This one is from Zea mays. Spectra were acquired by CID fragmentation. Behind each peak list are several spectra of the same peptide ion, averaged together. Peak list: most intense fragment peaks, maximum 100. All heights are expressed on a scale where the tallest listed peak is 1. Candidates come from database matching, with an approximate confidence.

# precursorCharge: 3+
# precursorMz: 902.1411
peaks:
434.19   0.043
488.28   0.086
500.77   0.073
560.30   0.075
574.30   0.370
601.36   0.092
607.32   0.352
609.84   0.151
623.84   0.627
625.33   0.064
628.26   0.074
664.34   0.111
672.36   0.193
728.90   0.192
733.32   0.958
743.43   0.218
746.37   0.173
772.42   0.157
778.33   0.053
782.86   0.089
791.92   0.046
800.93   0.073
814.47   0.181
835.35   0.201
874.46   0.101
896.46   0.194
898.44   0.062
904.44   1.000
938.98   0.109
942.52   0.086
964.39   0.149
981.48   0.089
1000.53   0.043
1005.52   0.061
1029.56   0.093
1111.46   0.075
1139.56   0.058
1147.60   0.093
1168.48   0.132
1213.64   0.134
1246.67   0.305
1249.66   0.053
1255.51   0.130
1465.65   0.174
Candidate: ADELLGGHVIMLGANPSSQAAALEALR
Probability correct: 0.90
Formula: C116H194N34O38S
Monoisotopic mass: 2703.4014 Da
Bonds covered: 10 of 26
Stretches of unproven order: A1-I10, M11-L12, G13-A14, P16-S17, E24-R27
Fragment matches: 488.28 is y4; 601.36 is y5; 607.32 is y12++; 625.33 is b12++; 664.34 is y13++; 743.43 is y7; 746.37 is b15++; 814.47 is y8; 896.46 is precursor-NH3+++; 942.52 is y9; 981.48 is b20++; 1005.52 is b10; 1029.56 is y10; 1213.64 is y12; 1249.66 is b12